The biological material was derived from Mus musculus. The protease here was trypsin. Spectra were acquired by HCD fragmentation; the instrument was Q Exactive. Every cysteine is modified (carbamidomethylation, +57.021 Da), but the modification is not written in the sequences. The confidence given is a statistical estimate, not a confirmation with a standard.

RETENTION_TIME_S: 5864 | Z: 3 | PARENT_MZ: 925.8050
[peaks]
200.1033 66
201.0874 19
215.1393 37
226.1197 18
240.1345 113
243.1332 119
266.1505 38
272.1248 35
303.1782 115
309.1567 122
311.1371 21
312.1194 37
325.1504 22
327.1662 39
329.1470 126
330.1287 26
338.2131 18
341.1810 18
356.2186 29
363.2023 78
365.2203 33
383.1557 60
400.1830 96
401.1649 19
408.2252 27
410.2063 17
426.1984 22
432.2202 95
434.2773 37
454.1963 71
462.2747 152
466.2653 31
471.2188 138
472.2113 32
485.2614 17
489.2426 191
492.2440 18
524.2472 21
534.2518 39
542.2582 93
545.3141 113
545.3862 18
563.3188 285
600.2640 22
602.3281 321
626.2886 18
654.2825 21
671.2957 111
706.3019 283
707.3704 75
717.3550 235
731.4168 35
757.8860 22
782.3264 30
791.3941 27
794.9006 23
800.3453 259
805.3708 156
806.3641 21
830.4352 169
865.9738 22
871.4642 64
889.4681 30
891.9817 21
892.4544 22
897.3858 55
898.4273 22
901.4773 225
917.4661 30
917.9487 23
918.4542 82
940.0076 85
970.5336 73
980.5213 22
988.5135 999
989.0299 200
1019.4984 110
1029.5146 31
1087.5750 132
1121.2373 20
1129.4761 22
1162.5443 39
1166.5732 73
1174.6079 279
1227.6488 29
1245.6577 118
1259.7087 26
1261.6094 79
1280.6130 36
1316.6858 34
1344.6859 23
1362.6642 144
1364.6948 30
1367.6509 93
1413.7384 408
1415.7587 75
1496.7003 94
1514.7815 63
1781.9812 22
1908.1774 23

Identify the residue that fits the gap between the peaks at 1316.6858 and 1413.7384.
With a residue mass of 97.0528, proline (P) matches the gap of 97.0526.

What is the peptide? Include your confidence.
AQEAAAEEPPPAVTPAASVSALDLGEQR
Estimated confidence: high

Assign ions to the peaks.
200.1033 b2
201.0874 int EA
240.1345 int PAA
266.1505 int PPA
272.1248 int EAA
303.1782 y2
311.1371 b3-H2O
312.1194 b3-NH3
327.1662 int PAAS
329.1470 b3
330.1287 int AEE
341.1810 int TPAA
363.2023 int PPPA
365.2203 int PPAV
383.1557 b4-NH3
400.1830 b4
401.1649 int AAEE
432.2202 y3
454.1963 b5-NH3
462.2747 int PPPAV
466.2653 int PPAVT
471.2188 b5
472.2113 y4-NH3
489.2426 y4
524.2472 b6-H2O
542.2582 b6
563.3188 int PPPAVT
602.3281 y5
654.2825 b7-NH3
671.2957 b7
707.3704 y14++
717.3550 y6
782.3264 b8-H2O
800.3453 b8
830.4352 y7
897.3858 b9
901.4773 y8
940.0076 y19++
988.5135 y9
1087.5750 y10
1162.5443 b12
1174.6079 y11
1227.6488 y12-H2O
1245.6577 y12
1261.6094 b13
1316.6858 y13
1362.6642 b14
1413.7384 y14
1514.7815 y15

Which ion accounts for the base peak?
m/z 988.5135, ion y9, the last 9 residues (SALDLGEQR), charge 1+.

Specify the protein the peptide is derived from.
Centromere protein V (Cenpv, Q9CXS4), residues 65 to 92.

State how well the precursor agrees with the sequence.
Theory gives m/z 925.7980; the error is then +7.5 ppm.